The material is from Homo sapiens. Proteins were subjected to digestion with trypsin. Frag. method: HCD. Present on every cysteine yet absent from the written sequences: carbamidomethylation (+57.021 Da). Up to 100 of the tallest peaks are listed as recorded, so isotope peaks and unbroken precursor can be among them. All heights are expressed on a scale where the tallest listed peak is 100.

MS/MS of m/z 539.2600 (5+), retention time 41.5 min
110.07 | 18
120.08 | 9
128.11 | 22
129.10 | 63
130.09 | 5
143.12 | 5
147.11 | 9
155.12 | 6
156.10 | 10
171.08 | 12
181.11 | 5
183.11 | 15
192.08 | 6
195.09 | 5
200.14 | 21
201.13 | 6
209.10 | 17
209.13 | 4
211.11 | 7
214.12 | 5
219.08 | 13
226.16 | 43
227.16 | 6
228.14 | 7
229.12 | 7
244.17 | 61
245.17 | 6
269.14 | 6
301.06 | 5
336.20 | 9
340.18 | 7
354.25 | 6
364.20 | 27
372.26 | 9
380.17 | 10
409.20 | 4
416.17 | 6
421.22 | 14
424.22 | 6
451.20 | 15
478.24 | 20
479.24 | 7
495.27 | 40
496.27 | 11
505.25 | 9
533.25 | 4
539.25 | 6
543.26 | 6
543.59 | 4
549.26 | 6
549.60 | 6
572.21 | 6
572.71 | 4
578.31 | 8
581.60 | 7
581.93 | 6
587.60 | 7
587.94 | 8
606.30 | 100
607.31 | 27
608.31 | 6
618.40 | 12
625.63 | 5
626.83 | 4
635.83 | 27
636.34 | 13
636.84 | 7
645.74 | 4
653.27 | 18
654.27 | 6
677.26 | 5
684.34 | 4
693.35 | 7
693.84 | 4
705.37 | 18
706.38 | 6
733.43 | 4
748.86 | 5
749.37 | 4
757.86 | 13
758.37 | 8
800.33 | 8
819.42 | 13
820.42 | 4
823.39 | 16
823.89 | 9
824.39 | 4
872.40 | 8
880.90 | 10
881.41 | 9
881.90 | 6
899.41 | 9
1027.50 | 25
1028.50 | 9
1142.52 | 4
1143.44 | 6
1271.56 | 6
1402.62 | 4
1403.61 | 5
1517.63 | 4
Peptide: [Acetyl]-LAHGGQVNLDMEDHRDEDFVKPK - highly likely, 90%
PTMs: acetylation on the N-terminus
Elemental formula: C115H178N34O39S
Explained intensity: 70%
Source protein: NSFL1 cofactor p47 (NSFL1C, Q9UNZ2)
Neutral mass: 2691.264 Da
Order not fixed by the main ion series: A2-H3, H14-E17, F19-V20
Peak assignments: 110.07 imm(H), 120.08 imm(F), 128.11 a1, 129.10 y1-H2O, 130.09 y1-NH3, 147.11 y1, 156.10 b1, 181.11 internal AH-CO, 195.09 internal HG, 200.14 internal QV-CO, 201.13 internal LD-CO, 209.10 internal AH, 209.13 b2-H2O, 214.12 internal VN, 226.16 y2-H2O, 227.16 y2-H2O iso1, 228.14 internal QV, 229.12 internal LD, 244.17 y2, 245.17 y2 iso1, 336.20 a3, 354.25 y3-H2O, 364.20 b3, 372.26 y3, 380.17 internal HGGQ, 409.20 internal DHR, 421.22 b4, 424.22 y10+++, 478.24 b5, 479.24 b5 iso1, 549.26 y13+++, 549.60 y13+++ iso1, 578.31 a6, 587.60 y14+++, 587.94 y14+++ iso1, 606.30 b6, 607.31 b6 iso1, 608.31 b6 iso2, 618.40 y5, 626.83 y10-H2O++, 635.83 y10++, 636.34 y10++ iso1, 636.84 y10++ iso2, 684.34 y11-H2O++, 693.35 y11++, 705.37 b7, 733.43 y6, 748.86 y12-H2O++, 749.37 y12-H2O++ iso1, 757.86 y12++, 758.37 y12++ iso1, 819.42 b8, 820.42 b8 iso1, 823.39 y13++, 823.89 y13++ iso1, 824.39 y13++ iso2, 880.90 y14++, 881.41 y14++ iso1, 881.90 y14++ iso2